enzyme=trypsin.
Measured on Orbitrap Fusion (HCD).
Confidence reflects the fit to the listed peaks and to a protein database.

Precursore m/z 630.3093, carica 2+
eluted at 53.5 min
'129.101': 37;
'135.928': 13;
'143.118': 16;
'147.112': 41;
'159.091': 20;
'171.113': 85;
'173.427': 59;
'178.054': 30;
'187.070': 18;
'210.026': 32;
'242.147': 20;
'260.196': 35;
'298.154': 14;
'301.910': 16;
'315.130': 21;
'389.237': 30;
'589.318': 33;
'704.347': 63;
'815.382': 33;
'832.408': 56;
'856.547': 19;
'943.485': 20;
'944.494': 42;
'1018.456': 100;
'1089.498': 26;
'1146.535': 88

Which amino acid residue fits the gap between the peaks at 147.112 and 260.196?
Gap: 113.084 | Match: leucine or isoleucine (L/I) | Residue mass: 113.084

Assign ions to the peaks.
147.112 (y1), 260.196 (y2), 389.237 (y3), 589.318 (y5), 704.347 (y6), 832.408 (y7), 1018.456 (y9), 1089.498 (y10), 1146.535 (y11), 171.113 (b2), 242.147 (b3), 129.101 (y1-H2O), 815.382 (y7-NH3), 143.118 (a2), 187.070 (int GE), 315.130 (int GEQ)

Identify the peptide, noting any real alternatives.
LGAGEQDAEEIK
Chance of being right: 0.99
Other possibilities: none in contention

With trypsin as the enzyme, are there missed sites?
None.